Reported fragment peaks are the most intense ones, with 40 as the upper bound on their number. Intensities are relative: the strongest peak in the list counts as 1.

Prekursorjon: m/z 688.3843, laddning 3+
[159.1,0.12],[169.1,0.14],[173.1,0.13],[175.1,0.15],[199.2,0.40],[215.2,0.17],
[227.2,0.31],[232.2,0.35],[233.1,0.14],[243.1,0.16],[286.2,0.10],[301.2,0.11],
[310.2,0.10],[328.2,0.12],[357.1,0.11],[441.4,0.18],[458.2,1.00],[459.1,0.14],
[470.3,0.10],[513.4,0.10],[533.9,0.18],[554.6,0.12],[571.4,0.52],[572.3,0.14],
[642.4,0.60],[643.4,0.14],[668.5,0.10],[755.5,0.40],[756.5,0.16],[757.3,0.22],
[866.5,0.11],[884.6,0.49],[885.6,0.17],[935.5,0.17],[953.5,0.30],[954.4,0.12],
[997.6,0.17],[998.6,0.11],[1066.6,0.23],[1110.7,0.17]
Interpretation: LLTAADGDPVLIELALPEGR 99%
Monoisotopic mass: 2062.1310 Da
Error: +0.0 ppm
Share of listed intensity explained: 82%
Cleavages seen: 12 of 19
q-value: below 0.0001
Precursor neutral mass: 2062.131 Da
Stretches of unproven order: D6-D8, P9-V10, L14-A15, P17-E18
Fragment assignments: 175.1 is y1; 199.2 is a2; 215.2 is y2-NH3; 227.2 is b2; 232.2 is y2; 286.2 is y5^2; 310.2 is b3-H2O; 328.2 is b3; 458.2 is y4; 459.1 is y4 13C; 470.3 is b5; 533.9 is b11^2; 571.4 is y5; 572.3 is y5 13C; 642.4 is y6 or b7; 755.5 is y7; 756.5 is y7 13C; 757.3 is b8; 866.5 is y8-H2O; 884.6 is y8; 885.6 is y8 13C; 935.5 is b10-H2O; 953.5 is b10; 954.4 is b10 13C; 997.6 is y9; 998.6 is y9 13C; 1066.6 is b11; 1110.7 is y10

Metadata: The analysed material came from Mycolicibacterium smegmatis. Conditions of this sample: material: whole cells; medium: Middlebrook 7H9; time: mid-exponential phase (OD600 0.8); genotype: nagA deletion mutant. Proteolysis was carried out with trypsin. The instrument used was Orbitrap Fusion. Low-resolution MS/MS; allow 0.5 m/z on fragment masses.